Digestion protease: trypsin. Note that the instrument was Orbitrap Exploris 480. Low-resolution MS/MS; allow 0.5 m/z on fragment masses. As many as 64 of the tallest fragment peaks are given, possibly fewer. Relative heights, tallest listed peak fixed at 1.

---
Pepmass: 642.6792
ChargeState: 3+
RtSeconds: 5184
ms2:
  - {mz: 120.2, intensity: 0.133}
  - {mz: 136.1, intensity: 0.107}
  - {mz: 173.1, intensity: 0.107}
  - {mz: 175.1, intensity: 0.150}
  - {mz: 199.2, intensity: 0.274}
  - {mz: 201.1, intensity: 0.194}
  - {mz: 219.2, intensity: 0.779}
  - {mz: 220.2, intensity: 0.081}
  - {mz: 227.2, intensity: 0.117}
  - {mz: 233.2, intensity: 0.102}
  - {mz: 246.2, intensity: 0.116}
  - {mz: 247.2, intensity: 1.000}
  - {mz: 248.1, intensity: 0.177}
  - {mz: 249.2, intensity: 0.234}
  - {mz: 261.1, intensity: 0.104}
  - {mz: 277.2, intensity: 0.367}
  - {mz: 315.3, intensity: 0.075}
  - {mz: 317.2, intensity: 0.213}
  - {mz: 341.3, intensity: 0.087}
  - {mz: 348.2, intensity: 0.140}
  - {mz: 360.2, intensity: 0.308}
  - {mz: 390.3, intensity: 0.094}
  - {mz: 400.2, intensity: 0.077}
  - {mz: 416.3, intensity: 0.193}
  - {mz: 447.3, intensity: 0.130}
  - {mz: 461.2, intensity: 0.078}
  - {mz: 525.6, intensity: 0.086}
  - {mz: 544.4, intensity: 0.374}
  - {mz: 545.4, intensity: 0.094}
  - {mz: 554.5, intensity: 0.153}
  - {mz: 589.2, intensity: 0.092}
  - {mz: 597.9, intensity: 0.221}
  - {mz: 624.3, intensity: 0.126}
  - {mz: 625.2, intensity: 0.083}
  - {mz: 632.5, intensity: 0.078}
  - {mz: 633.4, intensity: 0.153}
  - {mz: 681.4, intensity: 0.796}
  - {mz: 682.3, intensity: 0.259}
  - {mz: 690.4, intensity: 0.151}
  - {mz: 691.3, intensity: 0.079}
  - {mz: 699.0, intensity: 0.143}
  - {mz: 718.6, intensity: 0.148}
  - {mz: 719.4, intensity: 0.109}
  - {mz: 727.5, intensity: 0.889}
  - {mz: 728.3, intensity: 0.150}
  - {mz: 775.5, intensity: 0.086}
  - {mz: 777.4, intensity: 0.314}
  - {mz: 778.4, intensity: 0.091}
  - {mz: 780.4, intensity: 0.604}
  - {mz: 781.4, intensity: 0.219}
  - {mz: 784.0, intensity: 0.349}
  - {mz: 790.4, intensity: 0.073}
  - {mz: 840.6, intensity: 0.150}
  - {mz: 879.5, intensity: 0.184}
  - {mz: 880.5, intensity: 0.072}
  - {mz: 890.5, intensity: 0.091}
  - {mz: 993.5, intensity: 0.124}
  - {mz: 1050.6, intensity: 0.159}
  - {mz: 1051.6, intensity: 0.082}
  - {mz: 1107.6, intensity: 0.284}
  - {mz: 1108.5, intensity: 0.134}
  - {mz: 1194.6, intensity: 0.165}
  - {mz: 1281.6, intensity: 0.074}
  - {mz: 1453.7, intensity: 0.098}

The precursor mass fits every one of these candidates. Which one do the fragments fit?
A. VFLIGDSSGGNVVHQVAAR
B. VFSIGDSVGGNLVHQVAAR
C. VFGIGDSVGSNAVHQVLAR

The answer is A, VFLIGDSSGGNVVHQVAAR.

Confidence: 0.99
Peak identities: 120.2 imm. F; 175.1 y1; 219.2 a2; 246.2 y2; 247.2 b2; 317.2 y3; 341.3 y6^2; 360.2 b3; 416.3 y4; 525.6 y10^2; 544.4 y5; 545.4 y5 isotope; 554.5 y11^2; 597.9 y12^2; 632.5 y13-H2O^2; 681.4 y6; 682.3 y6 isotope; 699.0 y14^2; 718.6 y15-H2O^2; 727.5 y15^2; 780.4 y7; 781.4 y7 isotope; 784.0 y16^2; 840.6 y17^2; 879.5 y8; 880.5 y8 isotope; 993.5 y9; 1050.6 y10; 1051.6 y10 isotope; 1107.6 y11; 1108.5 y11 isotope; 1194.6 y12; 1281.6 y13; 1453.7 y15